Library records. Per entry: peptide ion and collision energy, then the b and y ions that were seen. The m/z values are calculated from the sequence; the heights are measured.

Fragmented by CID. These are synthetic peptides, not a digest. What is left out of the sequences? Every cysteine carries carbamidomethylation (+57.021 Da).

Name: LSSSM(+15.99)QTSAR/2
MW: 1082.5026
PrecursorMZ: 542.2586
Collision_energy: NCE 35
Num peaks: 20
175.119 17 y1
201.123 16 b2
246.156 17 y2
288.155 5 b3
333.188 21 y3
355.169 12 y6^2
375.187 8 b4
398.685 15 y7^2
434.236 30 y4
442.201 100 y8^2
485.717 72 y9^2
562.294 50 y5
650.281 23 b6
709.330 15 y6
751.329 8 b7
796.362 30 y7
838.361 15 b8
883.394 56 y8
909.398 32 b9
970.426 13 y9

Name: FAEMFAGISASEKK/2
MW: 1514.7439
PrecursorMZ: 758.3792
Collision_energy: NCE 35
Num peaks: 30
219.113 4 b2
275.208 6 y2
348.155 20 b3
404.250 3 y3
410.232 1 y8^2
445.751 1 y9^2
479.196 11 b4
491.282 9 y4
519.285 4 y10^2
562.320 9 y5
584.805 13 y11^2
626.264 9 b5
649.326 100 y12^2
649.352 100 y6
684.845 16 y13^2
685.326 16 b13^2
697.301 13 b6
762.436 2 y7
819.457 77 y8
867.407 13 b8
890.494 85 y9
954.439 3 b9
1025.476 3 b10
1037.563 67 y10
1112.508 1 b11
1168.603 27 y11
1241.551 4 b12
1297.646 8 y12
1368.683 1 y13
1369.646 3 b13

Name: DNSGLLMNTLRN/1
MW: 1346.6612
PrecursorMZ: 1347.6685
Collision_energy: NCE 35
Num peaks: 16
402.246 1 y3
487.215 1 b5
503.294 1 y4
600.299 2 b6
617.337 1 y5
731.339 1 b7
748.377 1 y6
845.382 1 b8
861.461 1 y7
946.430 1 b9
974.545 1 y8
1031.567 2 y9
1059.514 1 b10
1118.599 10 y10
1215.615 64 b11
1232.642 100 y11